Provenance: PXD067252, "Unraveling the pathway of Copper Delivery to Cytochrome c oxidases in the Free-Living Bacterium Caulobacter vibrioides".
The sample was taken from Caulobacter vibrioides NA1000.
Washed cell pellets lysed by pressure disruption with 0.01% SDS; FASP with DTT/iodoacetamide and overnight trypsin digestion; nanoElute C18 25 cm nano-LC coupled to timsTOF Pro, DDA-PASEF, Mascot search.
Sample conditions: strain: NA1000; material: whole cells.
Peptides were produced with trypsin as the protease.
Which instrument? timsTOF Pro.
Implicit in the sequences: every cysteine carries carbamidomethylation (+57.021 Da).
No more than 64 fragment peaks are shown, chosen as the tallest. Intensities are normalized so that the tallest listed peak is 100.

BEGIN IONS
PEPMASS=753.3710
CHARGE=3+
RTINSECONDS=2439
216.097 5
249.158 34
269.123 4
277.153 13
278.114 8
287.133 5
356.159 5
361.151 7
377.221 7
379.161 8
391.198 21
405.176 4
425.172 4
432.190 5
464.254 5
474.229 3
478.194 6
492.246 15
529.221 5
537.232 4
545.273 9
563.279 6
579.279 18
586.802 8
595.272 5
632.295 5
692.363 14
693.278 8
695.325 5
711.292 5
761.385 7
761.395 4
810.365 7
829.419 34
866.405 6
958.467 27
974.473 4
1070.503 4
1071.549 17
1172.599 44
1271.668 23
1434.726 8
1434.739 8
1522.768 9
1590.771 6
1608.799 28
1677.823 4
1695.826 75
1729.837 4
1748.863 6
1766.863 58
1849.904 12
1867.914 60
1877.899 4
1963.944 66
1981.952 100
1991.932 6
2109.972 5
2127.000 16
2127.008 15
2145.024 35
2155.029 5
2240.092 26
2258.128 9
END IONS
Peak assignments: y3 377.221, y5 579.279, y6 692.363, y7 829.419, y8 958.467, y9 1071.549, y10 1172.599, y10²⁺ 586.802, y11 1271.668, y12 1434.726, y13²⁺ 761.385, y14 1608.799, y15 1695.826, y17 1867.914, y18 1981.952, y19 2145.024, b2 277.153, b3 391.198, b4 492.246, b5 563.279, b16 1766.863, y14-H2O 1590.771, y15-H2O 1677.823, y17-H2O 1849.904, y18-H2O 1963.944, y19-H2O 2127.008, b4-H2O 474.229, b5-H2O 545.273, b16-H2O 1748.863, a2 249.158, a4 464.254, NT internal 216.097, NTA-H2O internal 269.123, YN internal 278.114, NTA internal 287.133, YNT-H2O internal 361.151, YNT internal 379.161
Likeliest peptide: LYNTASSSYVTLEHLSDMVK [0.99]
Chemical formula: C99H156N24O34S
Calculated monoisotopic mass: 2257.0936 Da
Mass error: -1.1 ppm
Matched intensity: 82%
Bond coverage: 17 of 19
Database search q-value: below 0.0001
Protein: Methyl-accepting chemotaxis protein (CCNA_00543, A0A0H3C4X3)
Residues: 32-51
Neutral mass: 2257.091 Da
Order not shown by the fragments: M18-K20